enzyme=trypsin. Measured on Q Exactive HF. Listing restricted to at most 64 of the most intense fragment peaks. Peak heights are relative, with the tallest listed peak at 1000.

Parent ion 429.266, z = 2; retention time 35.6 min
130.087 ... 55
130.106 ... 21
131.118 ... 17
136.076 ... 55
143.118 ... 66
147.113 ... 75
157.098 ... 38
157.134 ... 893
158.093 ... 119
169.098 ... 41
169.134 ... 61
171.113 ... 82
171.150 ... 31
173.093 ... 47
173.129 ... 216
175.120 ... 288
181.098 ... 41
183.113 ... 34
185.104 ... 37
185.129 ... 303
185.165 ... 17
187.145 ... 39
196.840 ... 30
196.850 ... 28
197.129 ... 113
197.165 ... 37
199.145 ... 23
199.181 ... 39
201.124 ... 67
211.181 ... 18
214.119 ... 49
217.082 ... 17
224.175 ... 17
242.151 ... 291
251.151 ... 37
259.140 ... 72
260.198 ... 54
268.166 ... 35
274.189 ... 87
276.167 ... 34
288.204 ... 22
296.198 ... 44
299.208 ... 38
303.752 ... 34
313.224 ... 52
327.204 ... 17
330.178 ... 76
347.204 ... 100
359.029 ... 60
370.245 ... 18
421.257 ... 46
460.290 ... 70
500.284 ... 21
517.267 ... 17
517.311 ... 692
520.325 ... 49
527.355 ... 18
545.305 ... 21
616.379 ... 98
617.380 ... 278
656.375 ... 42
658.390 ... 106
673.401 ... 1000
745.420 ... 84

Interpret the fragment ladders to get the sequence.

From precursor m/z 429.266 and charge 2+, the neutral mass comes to 856.517 Da.

y ladder, starting at 19.018 for water plus a proton, read from the C-terminus:
y1 175.120: +156.102 = R
y2 276.167: +101.047 = T
y3 347.204: +71.037 = A
y4 460.290: +113.086 = L/I
y5 517.311: +57.021 = G
y6 616.379: +99.068 = V
y7 673.401: +57.022 = G
Delta mass, final y ion to intact peptide (MH+): 184.12 = possibly A + L/I

From the N-terminus, the b series, with one proton (1.007) as its origin:
b2 185.129: +184.122 = possibly A + L/I
b3 242.151: +57.022 = G

That gives [184.122]GVGLATR; these steps do not settle the rest. Each L may be isoleucine.

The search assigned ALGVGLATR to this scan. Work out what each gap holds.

AL weighs 184.121, for the gap of 184.122.
Its calculated mass is 856.513 Da, and the precursor gives 856.517.

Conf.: 99%
Fragment assignments: {"143.12": "int(LG-28)", "157.10": "int(GV)", "157.13": "a2", "158.09": "y1-17", "171.11": "int(LG)", "173.09": "int(AT)", "175.12": "y1", "185.13": "b2", "214.12": "int(GVG)", "242.15": "b3", "259.14": "y2-17", "276.17": "y2", "327.20": "int(LGVG)", "330.18": "y3-17", "347.20": "y3", "460.29": "y4", "500.28": "y5-17", "517.31": "y5", "616.38": "y6", "656.38": "y7-17", "673.40": "y7"}